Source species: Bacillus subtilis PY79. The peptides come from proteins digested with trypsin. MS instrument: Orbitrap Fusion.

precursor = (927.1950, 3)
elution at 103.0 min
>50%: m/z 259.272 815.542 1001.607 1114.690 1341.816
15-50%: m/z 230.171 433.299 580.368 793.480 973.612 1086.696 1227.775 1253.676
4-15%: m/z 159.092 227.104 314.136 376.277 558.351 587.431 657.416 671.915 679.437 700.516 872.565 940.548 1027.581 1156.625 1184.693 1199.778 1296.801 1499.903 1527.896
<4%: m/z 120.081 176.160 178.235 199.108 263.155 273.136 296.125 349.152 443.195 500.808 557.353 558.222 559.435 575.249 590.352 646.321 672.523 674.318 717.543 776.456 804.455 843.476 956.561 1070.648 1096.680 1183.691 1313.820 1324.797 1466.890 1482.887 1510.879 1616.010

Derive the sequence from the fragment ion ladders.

With a charge of 3+, the precursor at m/z 927.1950 amounts to 2778.563 Da as a neutral molecule.

y series | from C-terminus | start H2O + H+ (19.018):
y1 376.277: +357.259 = K(+229.16)
y2 433.299: +57.022 = G
y3 580.368: +147.069 = F
y4 679.437: +99.069 = V
y5 793.480: +114.043 = N
y6 940.548: +147.068 = F
y7 1027.581: +87.033 = S
y8 1156.625: +129.044 = E
y9 1253.676: +97.051 = P
Interval from the last y ion to the full peptide (MH+): 1525.89 = a stretch that the mass alone does not identify

The b-ion series, read from the N-terminus, with a start of 1.007 (one proton):
b1 587.431: +586.424 = K(+229.16) with the terminal +229.16
b2 700.516: +113.085 = L/I

The complement of y 1253.676 lies 826.39 from b 700.516: a stretch that the mass alone does not identify

Reading, N- to C-terminus: (tmt)-K(tmt)L<826.39>PESFNVFGK(tmt) (unresolved stretches are given as masses). Read L as L or I.

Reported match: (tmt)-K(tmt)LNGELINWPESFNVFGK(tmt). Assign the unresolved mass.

Gap 826.39 -> NGELINW (826.397)
Whole peptide: calculated 2778.568 Da, measured 2778.563.

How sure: near certain
Ion assignments:
y_1 +K(tmt) 376.277
y_2 +G 433.299
y_3 +F 580.368
y_4 +V 679.437
y_5 +N 793.480
y_6 +F 940.548
y_7 +S 1027.581
y_8 +E 1156.625
y_9 +P 1253.676
b_1 +(tmt)-K(tmt) 587.431
b_2 +L 700.516
b_6^2 557.353
y_5-NH3 776.456
b_6-NH3 1096.680
a_1 559.435
a_2 672.523
int PES-H2O 296.125
int PES 314.136
int SFN 349.152
int PESFN 575.249
int PESFNV 674.318
imm. F 120.081
imm. W 159.092
cleaved tag 230.171